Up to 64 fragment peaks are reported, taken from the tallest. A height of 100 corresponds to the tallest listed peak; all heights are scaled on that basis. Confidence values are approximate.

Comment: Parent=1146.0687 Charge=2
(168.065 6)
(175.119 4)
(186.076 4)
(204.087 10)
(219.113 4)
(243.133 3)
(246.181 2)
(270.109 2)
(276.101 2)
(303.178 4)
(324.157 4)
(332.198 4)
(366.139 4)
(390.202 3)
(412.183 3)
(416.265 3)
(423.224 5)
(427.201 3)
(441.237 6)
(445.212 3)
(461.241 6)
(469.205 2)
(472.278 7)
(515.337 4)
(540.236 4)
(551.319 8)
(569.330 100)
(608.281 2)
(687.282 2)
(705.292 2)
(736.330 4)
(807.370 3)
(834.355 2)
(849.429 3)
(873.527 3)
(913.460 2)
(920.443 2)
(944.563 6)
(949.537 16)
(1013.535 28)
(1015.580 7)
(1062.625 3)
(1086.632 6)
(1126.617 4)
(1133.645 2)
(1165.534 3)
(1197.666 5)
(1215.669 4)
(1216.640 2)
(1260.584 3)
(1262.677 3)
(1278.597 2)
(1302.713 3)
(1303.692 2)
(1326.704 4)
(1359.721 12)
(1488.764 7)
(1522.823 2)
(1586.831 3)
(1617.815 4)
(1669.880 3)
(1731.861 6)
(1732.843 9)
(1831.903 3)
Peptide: GTEAAGAM[Oxidation]FLEAIPM[Oxidation]SIPPEVK
P(correct): 90%
Close rivals: none in contention
Modifications: oxidation on M8 and oxidation on M15
Precursor mass error: +0.1 ppm
Explained intensity: 60%
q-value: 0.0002
From protein: Alpha-1-antitrypsin (SERPINA1, P01009)
Protein positions: 368-389
Taxon: Homo sapiens
Precursor neutral mass: 2290.123 Da
Residues the ladder does not order: G1-M8, F9-L10, P14-I17, P19-E20, V21-K22
Peak assignments: 246.181 is y2 +VK, 472.278 is y4 +PE, 569.330 is y5 +P, 1013.535 is y9, 1126.617 is y10 +I, 1197.666 is y11 +A, 1326.704 is y12 +E, 1586.831 is y14 +FL, 705.292 is b8, 1165.534 is b12, 1278.597 is b13 +I, 551.319 is y5-H2O, 949.537 is y9-CH4SO, 1062.625 is y10-CH4SO, 1669.880 is y15-CH4SO, 270.109 is b3-H2O, 412.183 is b5-H2O, 469.205 is b6-H2O, 540.236 is b7-H2O, 687.282 is b8-H2O, 834.355 is b9-H2O, 1260.584 is b13-H2O, 243.133 is int(LE), 276.101 is int(GAM[Oxidation]), 324.157 is int(PPE), 390.202 is int(FLE), 423.224 is int(PPEV), 445.212 is int(IPM[Oxidation]S), 461.241 is int(FLEA)

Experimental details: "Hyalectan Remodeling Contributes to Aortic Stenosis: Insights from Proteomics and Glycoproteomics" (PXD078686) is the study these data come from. The sample was sourced from Homo sapiens. Recorded for this sample: material: aortic valve leaflet; extract: 4 M guanidine hydrochloride extract (core matrisome), deglycosylated. Digestion was done with trypsin. How were the spectra acquired? On Q Exactive HF, using HCD.